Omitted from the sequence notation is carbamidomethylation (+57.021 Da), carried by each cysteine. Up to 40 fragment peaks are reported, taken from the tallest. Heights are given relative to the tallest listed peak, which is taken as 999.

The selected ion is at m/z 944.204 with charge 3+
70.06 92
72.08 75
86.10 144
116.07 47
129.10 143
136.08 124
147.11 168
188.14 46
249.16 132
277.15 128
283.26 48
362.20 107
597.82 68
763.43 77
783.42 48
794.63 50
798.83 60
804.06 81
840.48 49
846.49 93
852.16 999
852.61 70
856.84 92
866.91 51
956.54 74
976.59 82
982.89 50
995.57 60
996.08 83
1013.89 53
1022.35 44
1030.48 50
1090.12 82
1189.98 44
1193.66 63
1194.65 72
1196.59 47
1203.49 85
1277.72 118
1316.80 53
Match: YLPPELQVVLISATLPHEILEITNK
Certainty: very likely, 90%
PTMs: none | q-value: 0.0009 | Protein match: RNA helicase (L484_014963, W9SYJ0) | Location: 208-232 | Measured neutral mass: 2829.590 Da | Stretches of unproven order: Y1-L2, P3-Q7, V8-I11, S12-I22, T23-N24
Annotated peaks:
147.11  y1
362.20  y3
783.42  y14++
995.57  y18++
1277.72  y23++
277.15  b2
129.10  y1-H2O
249.16  a2
70.06  imm. P
72.08  imm. V
86.10  imm. L/I
136.08  imm. Y
996.08  y18++ iso1

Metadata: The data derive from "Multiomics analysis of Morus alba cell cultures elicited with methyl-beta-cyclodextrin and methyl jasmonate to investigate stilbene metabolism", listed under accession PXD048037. Species of origin: Morus alba. Conditions of this sample: material: suspension culture cells; extract: total protein, phenol extraction, tryptic digest; time: 72 h. Enzyme: trypsin. Fragment spectra were generated by CID and measured on 6550 iFunnel Q-TOF LC/MS.